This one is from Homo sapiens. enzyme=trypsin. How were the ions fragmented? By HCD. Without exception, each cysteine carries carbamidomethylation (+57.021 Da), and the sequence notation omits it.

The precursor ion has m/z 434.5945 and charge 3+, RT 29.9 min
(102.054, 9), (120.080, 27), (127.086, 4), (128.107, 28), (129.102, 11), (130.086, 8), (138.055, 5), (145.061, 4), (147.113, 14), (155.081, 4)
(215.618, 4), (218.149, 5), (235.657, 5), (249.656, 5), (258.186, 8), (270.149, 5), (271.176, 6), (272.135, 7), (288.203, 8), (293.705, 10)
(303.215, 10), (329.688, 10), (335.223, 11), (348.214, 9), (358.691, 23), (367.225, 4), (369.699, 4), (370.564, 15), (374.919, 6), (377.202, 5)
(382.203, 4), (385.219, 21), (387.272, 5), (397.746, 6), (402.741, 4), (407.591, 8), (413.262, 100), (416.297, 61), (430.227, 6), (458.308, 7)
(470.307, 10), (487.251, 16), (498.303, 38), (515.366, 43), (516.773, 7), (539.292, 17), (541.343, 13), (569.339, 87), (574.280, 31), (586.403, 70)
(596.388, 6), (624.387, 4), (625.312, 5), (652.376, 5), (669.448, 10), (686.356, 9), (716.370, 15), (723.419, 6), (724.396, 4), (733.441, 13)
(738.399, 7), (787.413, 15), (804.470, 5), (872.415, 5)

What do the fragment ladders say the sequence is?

The precursor's neutral mass is 1300.762 Da, given m/z 434.5945 and charge 3+.

y-ion series, C-terminus onward, starting at 19.018 (water plus a proton):
y1 147.113: +128.095 = K
y2 303.215: +156.102 = R
y3 416.297: +113.082 = L/I
y4 515.366: +99.069 = V
y5 586.403: +71.037 = A
y6 733.441: +147.038 = M(+15.99)
y7 804.470: +71.029 = A
The whole peptide (MH+) lies 497.30 above the last y ion, matching a stretch that the mass alone does not identify

Stepping through the b ions from the N-terminus, beginning from a proton (1.007):
b2 272.135: +271.128 = possibly D + R (order not shown)
b3 385.219: +113.084 = L/I
b4 498.303: +113.084 = L/I
b5 569.339: +71.036 = A
b6 716.370: +147.031 = M(+15.99)
b7 787.413: +71.043 = A

What the steps support is [271.128]LLAM[Oxidation]AVLRK; they leave the rest open. L stands for leucine or isoleucine, which have the same mass.

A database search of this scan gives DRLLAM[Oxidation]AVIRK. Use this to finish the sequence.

271.128 Da is DR, whose residues add up to 271.128.
Total: 1300.765 Da calculated, 1300.762 Da from the precursor.

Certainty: 99%
Matched peaks: 147.11 (y1 +K); 303.22 (y2 +R); 416.30 (y3 +I); 515.37 (y4 +V); 258.19 (y4²⁺); 586.40 (y5 +A); 293.71 (y5²⁺); 733.44 (y6 +M[Oxidation]); 367.23 (y6²⁺); 804.47 (y7 +A); 402.74 (y7²⁺); 272.14 (b2 +DR); 385.22 (b3 +L); 498.30 (b4 +L); 249.66 (b4²⁺); 569.34 (b5 +A); 716.37 (b6 +M[Oxidation]); 358.69 (b6²⁺); 787.41 (b7 +A); 129.10 (y1-H2O); 130.09 (y1-NH3); 335.22 (y6-CH4SO²⁺); 652.38 (b6-CH4SO); 723.42 (b7-CH4SO); 470.31 (a4); 541.34 (a5); 413.26 (precursor-CH4SO³⁺)